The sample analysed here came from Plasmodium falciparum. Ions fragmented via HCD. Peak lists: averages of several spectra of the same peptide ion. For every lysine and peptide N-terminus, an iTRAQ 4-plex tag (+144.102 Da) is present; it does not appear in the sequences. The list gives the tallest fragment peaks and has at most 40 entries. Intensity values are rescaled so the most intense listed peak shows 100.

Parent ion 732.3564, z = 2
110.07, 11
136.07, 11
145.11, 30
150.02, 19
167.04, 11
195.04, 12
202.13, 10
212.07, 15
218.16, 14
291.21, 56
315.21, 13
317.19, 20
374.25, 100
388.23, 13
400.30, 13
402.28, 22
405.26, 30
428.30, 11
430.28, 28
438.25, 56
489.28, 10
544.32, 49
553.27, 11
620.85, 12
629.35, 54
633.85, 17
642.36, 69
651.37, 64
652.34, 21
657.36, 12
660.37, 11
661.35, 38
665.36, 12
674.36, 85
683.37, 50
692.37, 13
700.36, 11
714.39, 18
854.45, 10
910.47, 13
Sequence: TALNTS(ph)VDM(ox)K, favoured, 70% / TALNT(ph)SVDM(ox)K, outside chance, 30%
The peaks do not settle the modification site.
Fragment ions, assuming the first:
110.07, 11 <unassigned>
136.07, 11 <unassigned>
145.11, 30 <whole tag>
150.02, 19 <unassigned>
167.04, 11 <unassigned>
195.04, 12 <unassigned>
202.13, 10 <unassigned>
212.07, 15 <unassigned>
218.16, 14 <a1>
291.21, 56 <y1>
315.21, 13 <unassigned>
317.19, 20 <b2>
374.25, 100 <y2-CH4SO>
388.23, 13 <unassigned>
400.30, 13 <unassigned>
402.28, 22 <a3>
405.26, 30 <unassigned>
428.30, 11 <unassigned>
430.28, 28 <b3>
438.25, 56 <y2>
489.28, 10 <y3-CH4SO>
544.32, 49 <b4>
553.27, 11 <y3>
620.85, 12 <unassigned>
629.35, 54 <unassigned>
633.85, 17 <unassigned>
642.36, 69 <unassigned>
651.37, 64 <unassigned>
652.34, 21 <y4>
657.36, 12 <unassigned>
660.37, 11 <unassigned>
661.35, 38 <unassigned>
665.36, 12 <unassigned>
674.36, 85 <unassigned>
683.37, 50 <prec-H3PO4(2+)>
692.37, 13 <unassigned>
700.36, 11 <prec-CH4SO(2+)>
714.39, 18 <b6-H3PO4>
854.45, 10 <unassigned>
910.47, 13 <unassigned>